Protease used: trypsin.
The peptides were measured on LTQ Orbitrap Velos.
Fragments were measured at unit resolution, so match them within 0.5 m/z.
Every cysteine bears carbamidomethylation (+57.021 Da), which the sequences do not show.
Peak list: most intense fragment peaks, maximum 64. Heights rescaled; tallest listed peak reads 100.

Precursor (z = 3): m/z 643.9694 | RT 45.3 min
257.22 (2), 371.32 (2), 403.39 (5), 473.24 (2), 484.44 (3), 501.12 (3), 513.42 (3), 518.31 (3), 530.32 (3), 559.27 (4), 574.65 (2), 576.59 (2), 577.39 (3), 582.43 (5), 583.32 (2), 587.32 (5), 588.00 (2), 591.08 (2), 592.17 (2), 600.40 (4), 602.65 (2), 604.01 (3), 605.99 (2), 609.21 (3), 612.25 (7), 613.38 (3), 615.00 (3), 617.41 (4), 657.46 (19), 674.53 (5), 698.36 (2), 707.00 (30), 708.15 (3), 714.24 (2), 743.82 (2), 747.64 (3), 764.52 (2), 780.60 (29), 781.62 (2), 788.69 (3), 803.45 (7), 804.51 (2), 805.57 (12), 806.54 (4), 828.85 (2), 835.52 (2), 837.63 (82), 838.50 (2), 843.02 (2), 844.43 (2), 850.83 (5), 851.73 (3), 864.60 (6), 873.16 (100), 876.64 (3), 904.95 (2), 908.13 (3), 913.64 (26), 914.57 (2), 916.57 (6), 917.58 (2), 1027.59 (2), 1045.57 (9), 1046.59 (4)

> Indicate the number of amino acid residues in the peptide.
The peptide is 17 residues long.

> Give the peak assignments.
876.64 (y8); 577.39 (y10++); 657.46 (y11++); 707.00 (y12++); 780.60 (y13++); 837.63 (y14++); 873.16 (y15++); 371.32 (b4); 518.31 (b5); 617.41 (b6); 805.57 (y7 or b15-H2O++)

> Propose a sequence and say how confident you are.
1. NAANFVCNYAPSGNFKR: 0.99

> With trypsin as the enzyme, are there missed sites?
1; cleavage was missed after K16.